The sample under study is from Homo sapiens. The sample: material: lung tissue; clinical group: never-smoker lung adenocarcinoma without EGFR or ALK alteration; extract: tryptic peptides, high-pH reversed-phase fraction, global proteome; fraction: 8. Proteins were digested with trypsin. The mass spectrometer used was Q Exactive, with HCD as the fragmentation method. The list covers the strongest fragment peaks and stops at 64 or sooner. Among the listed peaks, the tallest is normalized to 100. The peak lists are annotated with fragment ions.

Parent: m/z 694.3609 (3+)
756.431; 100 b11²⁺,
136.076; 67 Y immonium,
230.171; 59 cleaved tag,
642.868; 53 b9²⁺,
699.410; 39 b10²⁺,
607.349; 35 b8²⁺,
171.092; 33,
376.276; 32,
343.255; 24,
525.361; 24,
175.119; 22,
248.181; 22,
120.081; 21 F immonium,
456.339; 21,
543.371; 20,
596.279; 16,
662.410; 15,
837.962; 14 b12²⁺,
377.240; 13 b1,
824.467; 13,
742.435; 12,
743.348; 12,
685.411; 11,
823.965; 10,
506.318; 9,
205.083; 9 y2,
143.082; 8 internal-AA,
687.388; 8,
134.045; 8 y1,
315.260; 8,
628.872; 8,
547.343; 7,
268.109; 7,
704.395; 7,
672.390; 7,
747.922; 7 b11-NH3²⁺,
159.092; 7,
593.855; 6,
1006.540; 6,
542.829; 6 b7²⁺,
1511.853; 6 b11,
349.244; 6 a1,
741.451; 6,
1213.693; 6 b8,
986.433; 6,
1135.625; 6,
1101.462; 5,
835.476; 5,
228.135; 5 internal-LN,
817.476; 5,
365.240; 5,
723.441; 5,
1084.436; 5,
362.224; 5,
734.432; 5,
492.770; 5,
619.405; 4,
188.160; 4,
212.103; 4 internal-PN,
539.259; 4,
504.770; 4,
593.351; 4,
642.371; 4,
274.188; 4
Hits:
1. (+229.16)-FPNRLNLEAINYMAAD (confidence 0.99)
PTMs: a TMT 6/10/11-plex tag on the N-terminus | Chemical formula: C90[13C]4H146N23[15N]O27S | Precursor error: -0.3 ppm | Backbone bonds with an ion: 9 of 15 | Protein match: Galectin-1 (LGALS1, P09382) | Position in protein: 109-124 | Protein's organism: Homo sapiens | Measured neutral mass: 2080.061 Da | Termini: one end was not made by the enzyme | Residues whose order the peaks leave open: P2-L7, M13-A14